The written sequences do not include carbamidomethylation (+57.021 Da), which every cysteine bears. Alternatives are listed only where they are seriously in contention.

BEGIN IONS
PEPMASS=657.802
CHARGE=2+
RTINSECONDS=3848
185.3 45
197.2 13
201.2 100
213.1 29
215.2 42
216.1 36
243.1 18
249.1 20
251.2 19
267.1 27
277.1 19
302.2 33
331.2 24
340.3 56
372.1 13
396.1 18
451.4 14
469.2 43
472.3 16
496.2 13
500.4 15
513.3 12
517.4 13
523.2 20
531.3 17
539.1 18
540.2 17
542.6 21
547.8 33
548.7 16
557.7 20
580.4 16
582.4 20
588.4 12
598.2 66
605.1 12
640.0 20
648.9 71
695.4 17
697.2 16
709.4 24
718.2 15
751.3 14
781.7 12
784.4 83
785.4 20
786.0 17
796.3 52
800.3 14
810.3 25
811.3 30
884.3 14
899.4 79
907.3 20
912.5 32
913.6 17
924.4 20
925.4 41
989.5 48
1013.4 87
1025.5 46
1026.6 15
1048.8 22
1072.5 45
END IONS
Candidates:
#1 SLTNDWEEHLA - high
Elemental formula: C57H83N15O21
Calculated monoisotopic mass: 1313.5888 Da
Explained intensity: 36%
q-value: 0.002
Source protein: Heat shock protein HSP 90-alpha (Hsp90aa1, P07901)
Residues: 316-326
Observed mass: 1313.589 Da
Cleavage: one end was not made by the enzyme
Identified fragments: b2+ = 201.2, b3+ = 302.2, y3+ = 340.3, y4+ = 469.2, b5-H2O+ = 513.3, b5+ = 531.3, y5+ = 598.2, prec-H2O++ = 648.9, y6+ = 784.4, y6+ isotope = 785.4, y7+ = 899.4, y8+ = 1013.4

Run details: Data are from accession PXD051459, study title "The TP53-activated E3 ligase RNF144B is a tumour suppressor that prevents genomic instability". Source species: Mus musculus. Experimental condition: material: oncogene-expressing (E1A, HRas G12V) mouse embryonic fibroblasts; genotype: control shRNA (Renilla); medium: DMEM with 10% FBS. The peptides come from proteins digested with trypsin. MS/MS on Orbitrap Eclipse, fragmentation by HCD. Low-resolution MS/MS; allow 0.5 m/z on fragment masses.